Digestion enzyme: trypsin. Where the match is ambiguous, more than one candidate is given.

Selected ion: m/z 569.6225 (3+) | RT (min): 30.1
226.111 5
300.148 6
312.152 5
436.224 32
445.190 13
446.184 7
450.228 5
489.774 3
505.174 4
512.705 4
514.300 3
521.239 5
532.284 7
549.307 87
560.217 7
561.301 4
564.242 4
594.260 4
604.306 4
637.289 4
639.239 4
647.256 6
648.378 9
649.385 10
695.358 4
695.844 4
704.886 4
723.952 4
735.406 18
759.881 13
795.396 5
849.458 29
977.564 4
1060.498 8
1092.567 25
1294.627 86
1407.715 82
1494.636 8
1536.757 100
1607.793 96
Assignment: VAEISDDKNSVIFNR (very strong)
Mods: none
Theoretical neutral mass: 1705.8635 Da
Error: -10.4 ppm
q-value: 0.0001
Residues the ladder does not order: F13-R15
Labelled peaks:
y(3)+ 436.224
y(4)+ 549.307
y(5)+ 648.378
y(6)+ 735.406
y(7)+ 849.458
y(8)+ 977.564
y(9)+ 1092.567
y(10)++ 604.306
y(11)+ 1294.627
y(12)+ 1407.715
y(13)+ 1536.757
y(14)+ 1607.793
b(3)+ 300.148
y(4)-NH3+ 532.284
y(12)-H2O++ 695.358
y(12)-NH3++ 695.844
y(13)-H2O++ 759.881
y(14)-H2O++ 795.396
b(10)-H2O++ 521.239
int EISD 445.190
int SDDK 446.184